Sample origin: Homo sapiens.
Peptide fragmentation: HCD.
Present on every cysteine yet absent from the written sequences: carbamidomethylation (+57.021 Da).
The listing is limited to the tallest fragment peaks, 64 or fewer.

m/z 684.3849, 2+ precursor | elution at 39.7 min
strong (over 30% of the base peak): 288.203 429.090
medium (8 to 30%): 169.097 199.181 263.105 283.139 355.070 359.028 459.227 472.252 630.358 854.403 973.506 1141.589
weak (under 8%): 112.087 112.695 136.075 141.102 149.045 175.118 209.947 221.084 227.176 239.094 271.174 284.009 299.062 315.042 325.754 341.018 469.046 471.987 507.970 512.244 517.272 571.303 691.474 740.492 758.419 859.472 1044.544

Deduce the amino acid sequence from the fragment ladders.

The precursor ion at m/z 684.3849 carries charge 2+, so its neutral mass is 1366.755 Da.

y series, read from the C-terminus, starting from water plus a proton (19.018):
y1 175.118: +156.100 = R
y2 288.203: +113.085 = L/I
y4 517.272: +229.069 = possibly D + N (order not shown)
y5 630.358: +113.086 = L/I
y6 758.419: +128.061 = Q
y7 859.472: +101.053 = T
y8 973.506: +114.034 = N
y9 1044.544: +71.038 = A
y10 1141.589: +97.045 = P
From the final y ion to the full peptide (MH+): 226.17 = possibly L/I + L/I

Result: <226.17>PANTQL<229.069>LR, incomplete where a mass is shown. L is written for L/I.

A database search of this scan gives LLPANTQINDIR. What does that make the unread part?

226.17 = LL (calculated 226.168)
229.069 = ND (calculated 229.070)
Whole peptide: calculated 1366.757 Da, measured 1366.755.

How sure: very strong
Assignments: y(1)+ = 175.118, y(2)+ = 288.203, y(4)+ = 517.272, y(5)+ = 630.358, y(6)+ = 758.419, y(7)+ = 859.472, y(8)+ = 973.506, y(9)+ = 1044.544, y(10)+ = 1141.589, y(10)++ = 571.303, b(2)+ = 227.176, y(2)-NH3+ = 271.174, a(2)+ = 199.181, internal PA-CO = 141.102, internal PA = 169.097, internal PAN = 283.139, internal PANTQ = 512.244, imm(R-NH3) = 112.087